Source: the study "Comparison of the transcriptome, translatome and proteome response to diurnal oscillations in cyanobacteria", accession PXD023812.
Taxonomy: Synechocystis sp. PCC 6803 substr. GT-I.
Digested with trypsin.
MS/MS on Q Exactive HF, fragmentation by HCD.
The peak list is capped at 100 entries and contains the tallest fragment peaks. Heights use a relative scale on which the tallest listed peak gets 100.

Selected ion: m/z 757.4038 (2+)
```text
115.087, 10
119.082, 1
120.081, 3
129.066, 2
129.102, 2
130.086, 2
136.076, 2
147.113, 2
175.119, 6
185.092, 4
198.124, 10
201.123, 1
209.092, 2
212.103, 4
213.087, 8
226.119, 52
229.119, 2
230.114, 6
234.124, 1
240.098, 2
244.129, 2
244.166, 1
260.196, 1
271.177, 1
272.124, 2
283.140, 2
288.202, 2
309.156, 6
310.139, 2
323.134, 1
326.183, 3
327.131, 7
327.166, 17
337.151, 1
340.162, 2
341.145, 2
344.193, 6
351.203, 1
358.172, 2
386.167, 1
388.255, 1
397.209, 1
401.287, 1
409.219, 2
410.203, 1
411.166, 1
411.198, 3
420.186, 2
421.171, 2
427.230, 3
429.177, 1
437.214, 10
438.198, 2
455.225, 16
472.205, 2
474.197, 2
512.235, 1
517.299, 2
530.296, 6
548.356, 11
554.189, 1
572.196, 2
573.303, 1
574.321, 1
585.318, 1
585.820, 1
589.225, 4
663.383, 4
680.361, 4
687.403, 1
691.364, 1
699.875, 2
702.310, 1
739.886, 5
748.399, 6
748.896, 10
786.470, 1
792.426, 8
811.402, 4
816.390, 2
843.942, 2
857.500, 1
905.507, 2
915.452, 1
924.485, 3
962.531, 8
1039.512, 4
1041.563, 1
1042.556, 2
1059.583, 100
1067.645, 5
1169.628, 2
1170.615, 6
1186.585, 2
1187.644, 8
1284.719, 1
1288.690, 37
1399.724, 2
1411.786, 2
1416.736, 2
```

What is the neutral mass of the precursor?
1512.793 Da, i.e. (m/z − 1.00728) × 2.

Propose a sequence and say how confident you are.
PQTQPGIEDFLLR (prob. 0.99)

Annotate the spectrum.
immonium F: 120.081
y1: 175.119
a2: 198.124
b2-NH3: 209.092
internal-QT-H2O: 212.103
b2: 226.119
internal-QT: 230.114
y2-NH3: 271.177
internal-QPG: 283.140
y2: 288.202
b3-H2O: 309.156
b3-NH3: 310.139
b3: 327.166
internal-QTQ-H2O: 340.162
internal-QTQ: 358.172
internal-PGIE: 397.209
y3: 401.287
a4: 427.230
b4-H2O: 437.214
b4-NH3: 438.198
b4: 455.225
internal-PGIED: 512.235
y9^2: 530.296
y4: 548.356
y10-H2O^2: 585.318
y10-H2O^2+i: 585.820
y5: 663.383
y12-H2O^2: 699.875
precursor-H2O^2: 748.399
precursor-NH3^2: 748.896
y6: 792.426
y7: 905.507
y8: 962.531
y9-NH3: 1042.556
y9: 1059.583
y10-H2O: 1169.628
y10-NH3: 1170.615
y10: 1187.644
y11: 1288.690
y12-NH3: 1399.724
y12: 1416.736
Further peaks fit a co-eluting peptide: DGVEAIGSMGADTPLAVLSDKPK (3+, m/z 757.72): y1 147.113, y2 244.166, b3 272.124, b5 472.205, y5 574.321, y6 687.403, y7 786.470, y10 1067.645, y14 1411.786